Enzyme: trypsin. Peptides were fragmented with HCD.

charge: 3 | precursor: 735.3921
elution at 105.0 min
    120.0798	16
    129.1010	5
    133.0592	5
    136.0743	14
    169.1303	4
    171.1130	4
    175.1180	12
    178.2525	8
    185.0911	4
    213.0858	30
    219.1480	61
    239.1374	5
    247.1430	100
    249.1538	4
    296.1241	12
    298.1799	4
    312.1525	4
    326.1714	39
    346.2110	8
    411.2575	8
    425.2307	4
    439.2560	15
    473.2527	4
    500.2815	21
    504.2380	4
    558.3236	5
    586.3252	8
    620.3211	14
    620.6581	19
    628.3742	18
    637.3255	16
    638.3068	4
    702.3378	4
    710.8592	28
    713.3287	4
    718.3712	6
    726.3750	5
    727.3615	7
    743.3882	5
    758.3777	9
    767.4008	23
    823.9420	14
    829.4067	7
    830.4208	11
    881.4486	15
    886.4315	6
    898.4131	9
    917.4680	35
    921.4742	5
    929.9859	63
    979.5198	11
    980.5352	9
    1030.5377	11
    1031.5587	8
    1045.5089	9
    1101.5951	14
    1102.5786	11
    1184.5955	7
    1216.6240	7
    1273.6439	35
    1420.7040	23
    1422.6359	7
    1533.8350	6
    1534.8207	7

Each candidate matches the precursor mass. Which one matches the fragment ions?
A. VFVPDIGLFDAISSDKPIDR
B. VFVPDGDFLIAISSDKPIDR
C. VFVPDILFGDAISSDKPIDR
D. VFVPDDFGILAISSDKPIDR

Selected: C, VFVPDILFGDAISSDKPIDR.

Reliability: secure
Peak assignments: b2 at 247.1430, y17^2 at 929.9859, a2 at 219.1480, int(PDI) at 326.1714, y8 at 917.4680, y12 at 1273.6439, int(PD) at 213.0858, y13^2 at 710.8592, y14^2 at 767.4008, y13 at 1420.7040, y4 at 500.2815, y17^3 isotope at 620.6581, y5 at 628.3742, y12^2 at 637.3255, imm(F) at 120.0798, y16^2 at 881.4486, int(PDIL) at 439.2560, y10 at 1101.5951, y15^2 at 823.9420, y17^3 at 620.3211, y1 at 175.1180, y18^2 at 979.5198, y9 at 1030.5377, y7 at 830.4208, parent^2 at 1102.5786, int(PDILF) at 586.3252, b3 at 346.2110, y11 at 1216.6240, y17-NH3^2 at 921.4742, y6-NH3 at 726.3750, y13-NH3^2 at 702.3378, int(PD-CO) at 185.0911, int(VPD) at 312.1525